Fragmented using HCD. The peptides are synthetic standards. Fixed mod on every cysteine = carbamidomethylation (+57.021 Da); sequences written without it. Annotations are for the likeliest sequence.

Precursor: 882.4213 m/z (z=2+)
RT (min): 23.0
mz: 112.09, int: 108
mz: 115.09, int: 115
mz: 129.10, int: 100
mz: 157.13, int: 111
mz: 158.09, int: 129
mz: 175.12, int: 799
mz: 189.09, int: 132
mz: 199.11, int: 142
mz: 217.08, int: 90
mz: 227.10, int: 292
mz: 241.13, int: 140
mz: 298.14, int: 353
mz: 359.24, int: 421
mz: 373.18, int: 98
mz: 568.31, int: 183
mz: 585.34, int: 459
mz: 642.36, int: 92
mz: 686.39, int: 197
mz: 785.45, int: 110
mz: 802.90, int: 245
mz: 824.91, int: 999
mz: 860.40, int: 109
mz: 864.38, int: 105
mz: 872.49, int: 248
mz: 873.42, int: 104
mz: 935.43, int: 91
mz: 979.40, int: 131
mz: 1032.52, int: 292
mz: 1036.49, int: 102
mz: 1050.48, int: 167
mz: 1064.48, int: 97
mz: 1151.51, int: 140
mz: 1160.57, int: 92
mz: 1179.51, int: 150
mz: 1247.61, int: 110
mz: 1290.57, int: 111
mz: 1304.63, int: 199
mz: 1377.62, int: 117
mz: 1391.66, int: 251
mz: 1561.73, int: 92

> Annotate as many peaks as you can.
112.09 -> immonium R-NH3 | 158.09 -> y1-NH3 | 175.12 -> y1 | 189.09 -> a2 | 217.08 -> b2 | 227.10 -> internal PE | 298.14 -> internal PEA | 359.24 -> y3 | 373.18 -> b3 | 568.31 -> y5-NH3 | 585.34 -> y5 | 686.39 -> y6 | 785.45 -> y7 | 824.91 -> y15++ | 872.49 -> y8 | 873.42 -> parent-H2O++ | 979.40 -> b9 | 1032.52 -> y9 | 1151.51 -> a11 | 1160.57 -> y10 | 1179.51 -> b11 | 1247.61 -> y11 | 1304.63 -> y12 | 1391.66 -> y13

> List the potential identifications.
DTRSGSQCSVTPEAIR - confident, 99%

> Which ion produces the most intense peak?
m/z 824.91 corresponds to y15++, i.e. the last 15 residues (TRSGSQCSVTPEAIR), charge 2+.

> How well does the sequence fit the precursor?
The m/z should be 882.4207 in theory, so the error is +0.7 ppm.

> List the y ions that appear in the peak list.
y1, y3, y5, y6, y7, y8, y9, y10, y11, y12, y13 and y15.

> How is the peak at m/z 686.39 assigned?
m/z 686.39 is assigned as y6, that is, the last 6 residues (TPEAIR), charge 1+.